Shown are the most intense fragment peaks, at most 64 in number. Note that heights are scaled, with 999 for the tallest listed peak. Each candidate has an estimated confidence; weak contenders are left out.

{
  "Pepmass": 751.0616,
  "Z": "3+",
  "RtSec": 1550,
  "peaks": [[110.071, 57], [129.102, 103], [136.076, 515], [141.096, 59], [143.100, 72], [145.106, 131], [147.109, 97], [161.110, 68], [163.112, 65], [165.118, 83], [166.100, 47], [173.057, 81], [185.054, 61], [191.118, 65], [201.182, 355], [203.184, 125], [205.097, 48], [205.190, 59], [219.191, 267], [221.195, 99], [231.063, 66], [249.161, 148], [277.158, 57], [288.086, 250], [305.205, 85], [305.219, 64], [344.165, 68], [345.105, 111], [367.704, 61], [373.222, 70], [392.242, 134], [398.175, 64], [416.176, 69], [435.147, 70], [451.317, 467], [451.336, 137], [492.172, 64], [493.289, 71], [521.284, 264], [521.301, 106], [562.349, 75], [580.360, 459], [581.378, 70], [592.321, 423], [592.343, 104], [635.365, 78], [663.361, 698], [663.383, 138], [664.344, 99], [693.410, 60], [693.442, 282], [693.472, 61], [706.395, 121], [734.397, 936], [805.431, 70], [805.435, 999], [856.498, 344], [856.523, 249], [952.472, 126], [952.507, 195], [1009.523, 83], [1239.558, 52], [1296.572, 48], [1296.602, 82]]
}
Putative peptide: [iTRAQ8plex]-SEAAAAFGN[Deamidated]DGVYLEK[iTRAQ8plex] (strong)
Monoisotopic mass: 2250.1630 Da; Error: +0.0 ppm; Intensity explained: 60%; Cleavages seen: 13 of 15; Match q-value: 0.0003; Neutral mass: 2250.163 Da
Peak labels:
imm. Y: 136.08
internal GN[Deamidated]: 173.06
internal FG: 205.10
internal N[Deamidated]D: 231.06
internal GN[Deamidated]DG: 345.11
b1: 392.24
internal FGN[Deamidated]D: 435.15
y1: 451.32
a2: 493.29
b2: 521.28
y2-H2O: 562.35
y2: 580.36
b3: 592.32
a4: 635.37
b4: 663.36
y3: 693.44
b5: 734.40
b6: 805.44
y4: 856.50
b7: 952.51
b8: 1009.52
b11: 1296.60

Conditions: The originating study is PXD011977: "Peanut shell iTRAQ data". Sample source (organism): Arachis hypogaea. Sample details: run type: fraction series; material: shell; extract: high-pH reversed-phase peptide fraction; itraq channels: mixed treatment conditions. Enzymatic digestion was performed using trypsin. MS instrument: TripleTOF 5600.